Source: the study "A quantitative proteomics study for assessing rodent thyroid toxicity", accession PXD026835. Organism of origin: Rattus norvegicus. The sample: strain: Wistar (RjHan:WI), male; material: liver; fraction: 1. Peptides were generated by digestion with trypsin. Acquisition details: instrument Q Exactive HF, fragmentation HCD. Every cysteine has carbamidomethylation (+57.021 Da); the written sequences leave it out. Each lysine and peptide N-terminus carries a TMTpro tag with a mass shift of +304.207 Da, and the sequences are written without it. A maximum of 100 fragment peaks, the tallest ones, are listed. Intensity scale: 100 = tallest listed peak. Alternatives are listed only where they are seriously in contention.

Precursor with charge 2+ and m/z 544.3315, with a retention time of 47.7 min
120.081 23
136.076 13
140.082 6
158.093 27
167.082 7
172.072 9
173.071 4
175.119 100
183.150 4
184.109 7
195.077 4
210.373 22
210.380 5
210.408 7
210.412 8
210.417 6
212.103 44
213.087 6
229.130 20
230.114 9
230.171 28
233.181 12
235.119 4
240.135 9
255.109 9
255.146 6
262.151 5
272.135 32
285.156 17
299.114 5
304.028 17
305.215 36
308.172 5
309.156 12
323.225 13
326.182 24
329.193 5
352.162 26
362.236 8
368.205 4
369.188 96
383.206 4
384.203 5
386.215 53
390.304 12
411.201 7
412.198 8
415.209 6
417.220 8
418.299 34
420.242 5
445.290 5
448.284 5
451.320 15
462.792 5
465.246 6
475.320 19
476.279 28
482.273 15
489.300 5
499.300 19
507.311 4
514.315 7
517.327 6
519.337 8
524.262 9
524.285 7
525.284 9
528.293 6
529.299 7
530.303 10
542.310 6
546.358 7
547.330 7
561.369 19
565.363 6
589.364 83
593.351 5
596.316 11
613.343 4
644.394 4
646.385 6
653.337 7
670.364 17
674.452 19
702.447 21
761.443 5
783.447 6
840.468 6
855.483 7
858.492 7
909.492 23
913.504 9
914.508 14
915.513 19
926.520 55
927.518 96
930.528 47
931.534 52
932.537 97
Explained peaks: 175.12 y1, 386.22 y3, 499.30 y4, 613.34 y5, 670.36 y6, 418.30 b1, 475.32 b2, 589.36 b3, 702.45 b4, 158.09 y1-17, 272.14 y2-17, 368.21 y3-18, 369.19 y3-17, 482.27 y4-17, 596.32 y5-17, 653.34 y6-17, 390.30 a1, 561.37 a3, 674.45 a4, 285.16 internal-GNL, 305.22 tag ion
Best match: LGNLPNR, probable
Formula: C41[13C]7H83N13[15N]2O13
Theoretical neutral mass: 1086.6470 Da
Matched intensity: 38%
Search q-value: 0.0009
Protein match: 3-oxo-5-alpha-steroid 4-dehydrogenase 1 (Srd5a1, P24008)
Precursor neutral mass: 1086.648 Da